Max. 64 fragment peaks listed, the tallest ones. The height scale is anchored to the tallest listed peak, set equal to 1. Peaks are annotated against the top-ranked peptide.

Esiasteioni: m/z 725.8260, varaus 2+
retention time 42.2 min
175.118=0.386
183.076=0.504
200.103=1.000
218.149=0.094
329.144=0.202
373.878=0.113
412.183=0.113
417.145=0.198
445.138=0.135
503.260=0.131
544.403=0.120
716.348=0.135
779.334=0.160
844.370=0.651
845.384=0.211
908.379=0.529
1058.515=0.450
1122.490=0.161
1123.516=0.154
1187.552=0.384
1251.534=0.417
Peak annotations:
* 175.118 = y1
* 183.076 = b2-NH3
* 200.103 = b2
* 329.144 = b3
* 412.183 = b4-H2O
* 503.260 = y4
* 779.334 = y6
* 908.379 = y7
* 1058.515 = y9-CH4SO
* 1122.490 = y9
* 1187.552 = y10-CH4SO
* 1251.534 = y10
Top candidate: AQETIEM(+15.99)EQAER [almost certain, 99%]
PTMs: oxidation on M7
Molecular formula: C57H95N17O25S
Calculated monoisotopic mass: 1449.6406 Da
Intensity explained: 71%
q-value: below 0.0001
Protein: Signal recognition particle protein (ffh, Q5LNF9)
Protein's organism: Ruegeria pomeroyi
Precursor neutral mass: 1449.637 Da
Order taken from the database: A1-Q2, T4-I5, M7-E8, Q9-E11

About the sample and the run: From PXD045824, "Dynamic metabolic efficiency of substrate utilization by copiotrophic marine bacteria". Species listed for the study: Alteromonas macleodii and Ruegeria pomeroyi DSS-3. Peptides were produced with trypsin as the protease. Acquisition instrument: Orbitrap Fusion.